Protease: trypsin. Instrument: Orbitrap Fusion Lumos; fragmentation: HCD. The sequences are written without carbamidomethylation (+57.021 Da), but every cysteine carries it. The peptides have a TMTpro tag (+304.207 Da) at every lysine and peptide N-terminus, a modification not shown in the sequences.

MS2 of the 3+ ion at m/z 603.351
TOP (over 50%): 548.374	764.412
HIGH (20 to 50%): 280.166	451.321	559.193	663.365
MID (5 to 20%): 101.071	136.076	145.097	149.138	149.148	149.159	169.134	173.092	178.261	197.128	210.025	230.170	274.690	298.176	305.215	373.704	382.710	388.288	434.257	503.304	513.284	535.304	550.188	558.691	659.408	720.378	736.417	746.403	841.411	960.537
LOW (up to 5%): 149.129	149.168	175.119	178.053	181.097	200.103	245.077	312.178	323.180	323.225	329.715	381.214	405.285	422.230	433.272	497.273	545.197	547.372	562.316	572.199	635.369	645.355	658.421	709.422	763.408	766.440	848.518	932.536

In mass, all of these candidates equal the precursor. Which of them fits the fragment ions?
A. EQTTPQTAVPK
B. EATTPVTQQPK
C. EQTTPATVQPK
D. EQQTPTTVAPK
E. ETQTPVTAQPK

(E)
Matched b and y ion counts: 7 for A, 4 for B, 7 for C, 5 for D and 9 for E.

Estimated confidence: 99%
Ions assigned: {"immonium Q": 101.071, "int TA-CO": 145.097, "int PV-CO": 169.134, "int TA": 173.092, "int PV": 197.128, "int AQ": 200.103, "y2++": 274.690, "int TPV-H2O": 280.166, "int TPV": 298.176, "intact tag": 305.215, "b1": 434.257, "y1": 451.321, "int PVTAQ": 497.273, "b2": 535.304, "y2": 548.374, "a3": 635.369, "b3-H2O": 645.355, "y3-H2O": 658.421, "y3-NH3": 659.408, "b3": 663.365, "a4": 736.417, "b4-H2O": 746.403, "b4": 764.412, "y5": 848.518, "a6": 932.536, "b6": 960.537}